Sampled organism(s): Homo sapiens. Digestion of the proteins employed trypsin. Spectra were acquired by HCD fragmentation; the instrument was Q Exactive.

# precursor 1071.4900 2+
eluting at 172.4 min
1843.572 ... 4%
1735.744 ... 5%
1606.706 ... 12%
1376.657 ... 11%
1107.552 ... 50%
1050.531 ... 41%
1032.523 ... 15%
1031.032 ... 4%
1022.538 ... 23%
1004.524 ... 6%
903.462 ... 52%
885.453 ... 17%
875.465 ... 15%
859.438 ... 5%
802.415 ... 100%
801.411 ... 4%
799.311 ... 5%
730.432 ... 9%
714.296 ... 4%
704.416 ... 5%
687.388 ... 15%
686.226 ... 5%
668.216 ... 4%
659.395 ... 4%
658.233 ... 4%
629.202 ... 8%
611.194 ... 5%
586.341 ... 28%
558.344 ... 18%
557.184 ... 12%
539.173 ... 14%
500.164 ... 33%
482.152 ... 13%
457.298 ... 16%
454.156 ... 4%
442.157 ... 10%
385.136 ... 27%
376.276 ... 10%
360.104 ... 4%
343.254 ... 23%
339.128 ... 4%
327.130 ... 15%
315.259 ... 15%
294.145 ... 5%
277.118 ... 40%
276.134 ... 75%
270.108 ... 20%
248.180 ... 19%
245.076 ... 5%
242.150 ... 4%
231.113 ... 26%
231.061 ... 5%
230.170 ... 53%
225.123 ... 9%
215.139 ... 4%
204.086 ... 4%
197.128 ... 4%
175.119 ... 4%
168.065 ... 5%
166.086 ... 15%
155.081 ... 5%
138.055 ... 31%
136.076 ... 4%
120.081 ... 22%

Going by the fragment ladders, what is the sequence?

The 2+ precursor at m/z 1071.4900 corresponds to a neutral mass of 2140.965 Da.

Take a proton (1.007) as the start and read the b series from the N-terminus:
b1 343.254: +342.247 = L/I with the terminal +229.16
b2 457.298: +114.044 = N
b3 586.341: +129.043 = E
b4 687.388: +101.047 = T
b5 802.415: +115.027 = D
b6 903.462: +101.047 = T
b7 1050.531: +147.069 = F
b8 1107.552: +57.021 = G
b ion 1376.657: +269.105 = an unread stretch
b ion 1606.706: +230.049 = possibly D + D
b ion 1735.744: +129.038 = E
What remains between the final b ion and the whole peptide (MH+, less water)? 388.22 = an unread stretch

So far the sequence reads (tmt)-LNETDTFG[269.105][230.049]E[388.22], with masses in place of the unread parts. Leu and Ile weigh the same, so both are written L.

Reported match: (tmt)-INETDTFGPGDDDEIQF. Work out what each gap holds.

269.105 = PGD (calculated 269.101)
230.049 = DD (calculated 230.054)
388.22 = IQF (calculated 388.211)
Its calculated mass is 2140.964 Da, and the precursor gives 2140.965.

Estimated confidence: 99%
Ions assigned:
immonium F: 120.081
internal GP: 155.081
y1: 166.086
cleaved tag: 230.170
internal DD: 231.061
internal IQ: 242.150
internal DE: 245.076
internal PGD: 270.108
y2-H2O: 276.134
y2-NH3: 277.118
y2: 294.145
a1: 315.259
internal GPGD: 327.130
b1: 343.254
internal DDE: 360.104
internal PGDD: 385.136
b2: 457.298
internal PGDDD: 500.164
a3: 558.344
b3: 586.341
internal PGDDDE: 629.202
a4: 659.395
b4: 687.388
b5: 802.415
a6: 875.465
b6-H2O: 885.453
b6: 903.462
a7: 1022.538
b7-H2O: 1032.523
b7: 1050.531
b8: 1107.552
b11: 1376.657
b13: 1606.706
b14: 1735.744